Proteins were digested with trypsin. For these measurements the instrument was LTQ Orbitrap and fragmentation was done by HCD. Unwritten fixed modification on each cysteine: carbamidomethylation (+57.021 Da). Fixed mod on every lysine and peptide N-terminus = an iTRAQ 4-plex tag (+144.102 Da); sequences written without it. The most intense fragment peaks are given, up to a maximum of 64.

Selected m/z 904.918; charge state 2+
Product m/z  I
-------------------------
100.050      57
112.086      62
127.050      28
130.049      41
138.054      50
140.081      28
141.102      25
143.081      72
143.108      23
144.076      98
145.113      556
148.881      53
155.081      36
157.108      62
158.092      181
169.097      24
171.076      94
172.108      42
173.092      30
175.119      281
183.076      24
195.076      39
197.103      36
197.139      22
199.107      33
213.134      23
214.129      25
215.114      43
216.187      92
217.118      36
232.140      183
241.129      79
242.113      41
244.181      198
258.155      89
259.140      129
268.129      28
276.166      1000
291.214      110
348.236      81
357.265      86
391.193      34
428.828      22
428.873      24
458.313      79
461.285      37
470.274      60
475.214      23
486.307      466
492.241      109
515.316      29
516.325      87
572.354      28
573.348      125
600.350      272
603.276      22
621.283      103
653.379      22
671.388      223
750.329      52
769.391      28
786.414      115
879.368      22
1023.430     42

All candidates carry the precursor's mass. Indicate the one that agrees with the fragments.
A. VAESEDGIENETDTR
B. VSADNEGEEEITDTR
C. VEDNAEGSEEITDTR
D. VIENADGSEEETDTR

Result: D, VIENADGSEEETDTR. b and y ions matched in the spectrum: 6 for A, 5 for B, 5 for C and 14 for D.

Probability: 99%
Fragment ions: 175.12 [y1], 276.17 [y2], 391.19 [y3], 492.24 [y4], 621.28 [y5], 750.33 [y6], 879.37 [y7], 1023.43 [y9], 244.18 [b1], 357.27 [b2], 486.31 [b3], 600.35 [b4], 671.39 [b5], 786.41 [b6], 157.11 [y1-H2O], 158.09 [y1-NH3], 258.16 [y2-H2O], 259.14 [y2-NH3], 475.21 [y4-NH3], 603.28 [y5-H2O], 653.38 [b5-H2O], 769.39 [b6-NH3], 216.19 [a1], 458.31 [a3], 572.35 [a4], 112.09 [immonium R-NH3]